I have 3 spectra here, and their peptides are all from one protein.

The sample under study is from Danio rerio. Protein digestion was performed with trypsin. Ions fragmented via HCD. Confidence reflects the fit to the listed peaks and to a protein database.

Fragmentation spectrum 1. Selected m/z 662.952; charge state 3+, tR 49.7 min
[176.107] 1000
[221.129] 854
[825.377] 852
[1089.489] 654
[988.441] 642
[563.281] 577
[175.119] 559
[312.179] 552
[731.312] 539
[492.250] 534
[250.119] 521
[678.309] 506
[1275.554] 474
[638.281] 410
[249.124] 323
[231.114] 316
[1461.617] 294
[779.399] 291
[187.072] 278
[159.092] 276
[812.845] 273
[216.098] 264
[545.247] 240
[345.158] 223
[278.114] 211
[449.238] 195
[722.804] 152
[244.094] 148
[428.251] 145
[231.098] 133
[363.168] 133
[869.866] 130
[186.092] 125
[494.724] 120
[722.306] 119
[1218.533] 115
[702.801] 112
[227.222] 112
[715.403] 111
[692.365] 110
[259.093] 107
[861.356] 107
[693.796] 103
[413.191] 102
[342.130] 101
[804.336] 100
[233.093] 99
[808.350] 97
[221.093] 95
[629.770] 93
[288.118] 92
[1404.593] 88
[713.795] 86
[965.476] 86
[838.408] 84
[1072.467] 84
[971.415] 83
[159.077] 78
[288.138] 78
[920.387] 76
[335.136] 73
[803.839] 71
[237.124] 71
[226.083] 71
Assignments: y1 175.119, y2 312.179, y3 449.238, y4 563.281, y5 678.309, y6 825.377, y6 2+ 413.191, y7 988.441, y7 2+ 494.724, y8 1089.489, y8 2+ 545.247, y9 1218.533, y10 1275.554, y10 2+ 638.281, y11 1404.593, y11 2+ 702.801, y12 1461.617, y12 2+ 731.312, y13 2+ 812.845, y14 2+ 869.866, y15 2+ 920.387, b2 249.124, b3 363.168, y6-NH3 808.350, y7-NH3 971.415, y8-NH3 1072.467, y10-NH3 2+ 629.770, y11-H2O 2+ 693.796, y12-H2O 2+ 722.306, y12-NH3 2+ 722.804, y13-H2O 2+ 803.839, y13-NH3 2+ 804.336, y14-NH3 2+ 861.356, b2-H2O 231.114, b3-H2O 345.158, a2 221.129, GE-CO internal 159.077, GE internal 187.072, TN internal 216.098, YG internal 221.093, GEG-H2O internal 226.083, ET internal 231.098, GEG internal 244.094, NY-CO internal 250.119, NY internal 278.114, GET internal 288.118, NYG internal 335.136
Proposed sequence: FTNYGEGETYFDNHHR (almost certain)

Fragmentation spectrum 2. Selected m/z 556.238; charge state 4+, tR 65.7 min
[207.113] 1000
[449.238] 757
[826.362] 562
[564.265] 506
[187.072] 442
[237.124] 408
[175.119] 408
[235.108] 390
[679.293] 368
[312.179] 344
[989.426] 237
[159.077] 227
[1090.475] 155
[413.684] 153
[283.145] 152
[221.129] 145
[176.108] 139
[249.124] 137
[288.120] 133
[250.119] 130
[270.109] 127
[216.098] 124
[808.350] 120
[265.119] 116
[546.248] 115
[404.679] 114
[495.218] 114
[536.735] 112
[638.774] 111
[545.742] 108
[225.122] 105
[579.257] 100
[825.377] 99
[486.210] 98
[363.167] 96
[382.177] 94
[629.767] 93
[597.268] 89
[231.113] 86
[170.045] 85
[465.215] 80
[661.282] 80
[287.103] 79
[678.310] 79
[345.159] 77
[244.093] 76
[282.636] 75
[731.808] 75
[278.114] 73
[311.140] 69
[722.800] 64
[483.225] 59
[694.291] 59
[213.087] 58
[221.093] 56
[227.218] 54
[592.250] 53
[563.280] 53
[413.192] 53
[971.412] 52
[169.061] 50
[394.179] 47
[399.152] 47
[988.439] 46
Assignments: y1 175.119, y2 312.179, y3 449.238, y3 2+ 225.122, y4 564.265, y4 2+ 282.636, y5 679.293, y6 826.362, y6 2+ 413.684, y7 989.426, y7 2+ 495.218, y8 1090.475, y8 2+ 545.742, y10 2+ 638.774, y12 2+ 731.808, b2 235.108, b3 382.177, b4 483.225, b5 597.268, y5-H2O 661.282, y6-H2O 808.350, y6-H2O 2+ 404.679, y7-H2O 971.412, y7-H2O 2+ 486.210, y8-H2O 2+ 536.735, y10-H2O 2+ 629.767, y11-H2O 2+ 694.291, y12-H2O 2+ 722.800, b4-H2O 465.215, b5-H2O 579.257, a2 207.113, GE-CO internal 159.077, GE-H2O internal 169.061, GE internal 187.072, TN internal 216.098, YG internal 221.093, FT-CO internal 221.129, FT-H2O internal 231.113, TY-CO internal 237.124, GEG internal 244.093, FT internal 249.124, NY-CO internal 250.119, TY internal 265.119, GET-H2O internal 270.109, NY internal 278.114, YF-CO internal 283.145, GET internal 288.120, YF internal 311.140, FTN-H2O internal 345.159, FTN internal 363.167, y8 2+ 13C 546.248
Proposed sequence: AYFTNYGEGETYFDN[Deamidated]HHR (almost certain)

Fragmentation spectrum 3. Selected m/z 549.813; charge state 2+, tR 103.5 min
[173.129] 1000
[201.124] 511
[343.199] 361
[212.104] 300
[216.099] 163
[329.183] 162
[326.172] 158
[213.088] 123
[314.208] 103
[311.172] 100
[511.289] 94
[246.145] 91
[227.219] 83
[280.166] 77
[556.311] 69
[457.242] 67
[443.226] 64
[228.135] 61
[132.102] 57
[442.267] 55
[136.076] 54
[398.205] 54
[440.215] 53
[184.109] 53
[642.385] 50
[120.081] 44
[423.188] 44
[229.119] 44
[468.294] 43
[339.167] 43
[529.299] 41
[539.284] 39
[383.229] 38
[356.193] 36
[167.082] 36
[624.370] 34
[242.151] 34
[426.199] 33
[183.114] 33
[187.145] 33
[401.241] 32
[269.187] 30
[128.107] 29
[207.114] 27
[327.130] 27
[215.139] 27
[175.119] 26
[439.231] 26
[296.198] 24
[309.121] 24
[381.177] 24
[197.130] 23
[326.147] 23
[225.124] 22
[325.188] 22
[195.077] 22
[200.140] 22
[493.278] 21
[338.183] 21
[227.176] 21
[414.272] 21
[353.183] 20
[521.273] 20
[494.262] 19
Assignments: y1 132.102, y2 246.145, y3 343.199, y4 457.242, b2 201.124, b3 314.208, b4 401.241, b5 529.299, b6 642.385, y2-H2O 228.135, y2-NH3 229.119, y3-H2O 325.188, y3-NH3 326.172, y4-H2O 439.231, y4-NH3 440.215, b2-H2O 183.114, b3-H2O 296.198, b4-H2O 383.229, b5-H2O 511.289, b6-H2O 624.370, a2 173.129, NP-CO internal 184.109, NP internal 212.104, SQ internal 216.099, IL internal 227.176, QI internal 242.151, LSQ-H2O internal 311.172, NPN internal 326.147, LSQ internal 329.183, QIN internal 356.193, ILSQ internal 442.267, SQIN internal 443.226
Proposed sequence: SILSQINPNL (almost certain)

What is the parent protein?
Zygote arrest protein 1 (zar1, Q7T3T8).

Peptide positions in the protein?
AYFTNYGEGETYFDNHHR (34-51), FTNYGEGETYFDNHHR (36-51), SILSQINPNL (56-65).

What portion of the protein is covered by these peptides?
The coverage comes to 28 of 329 residues, or 9%.